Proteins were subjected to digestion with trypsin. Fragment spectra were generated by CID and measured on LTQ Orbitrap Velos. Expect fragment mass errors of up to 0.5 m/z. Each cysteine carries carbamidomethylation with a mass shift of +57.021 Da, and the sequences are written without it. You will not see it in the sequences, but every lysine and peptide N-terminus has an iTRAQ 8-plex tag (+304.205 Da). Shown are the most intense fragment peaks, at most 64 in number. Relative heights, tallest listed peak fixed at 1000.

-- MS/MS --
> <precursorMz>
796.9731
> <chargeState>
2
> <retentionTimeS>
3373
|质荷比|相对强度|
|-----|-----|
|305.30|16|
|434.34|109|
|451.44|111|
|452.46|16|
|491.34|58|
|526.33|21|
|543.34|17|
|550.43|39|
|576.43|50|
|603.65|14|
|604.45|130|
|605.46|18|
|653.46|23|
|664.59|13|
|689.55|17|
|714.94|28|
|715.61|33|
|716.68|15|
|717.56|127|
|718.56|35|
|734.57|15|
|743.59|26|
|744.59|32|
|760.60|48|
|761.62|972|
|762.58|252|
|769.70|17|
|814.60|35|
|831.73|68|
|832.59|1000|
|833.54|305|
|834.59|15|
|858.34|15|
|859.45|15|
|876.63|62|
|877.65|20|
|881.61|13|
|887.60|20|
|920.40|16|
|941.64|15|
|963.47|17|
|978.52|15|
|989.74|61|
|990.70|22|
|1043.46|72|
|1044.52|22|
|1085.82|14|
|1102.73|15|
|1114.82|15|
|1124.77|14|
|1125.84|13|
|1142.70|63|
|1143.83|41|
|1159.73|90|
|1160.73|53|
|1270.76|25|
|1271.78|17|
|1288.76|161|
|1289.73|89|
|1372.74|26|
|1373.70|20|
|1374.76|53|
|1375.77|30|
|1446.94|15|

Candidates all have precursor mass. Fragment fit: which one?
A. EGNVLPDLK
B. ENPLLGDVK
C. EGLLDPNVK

Choice C, EGLLDPNVK. Matching the b and y ions to the spectrum gives 7 for A, 6 for B and 15 for C.

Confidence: 99%
Peak assignments: 434.34 b1, 451.44 y1, 452.46 y1 M+1, 491.34 b2, 550.43 y2, 576.43 a3, 604.45 b3, 605.46 b3 M+1, 717.56 b4, 718.56 b4 M+1, 743.59 y4-H2O, 744.59 y4-NH3, 761.62 y4, 762.58 y4 M+1, 814.60 b5-H2O, 832.59 b5, 833.54 b5 M+1, 876.63 y5, 877.65 y5 M+1, 989.74 y6, 990.70 y6 M+1, 1142.70 b8, 1143.83 b8 M+1, 1159.73 y8, 1160.73 y8 M+1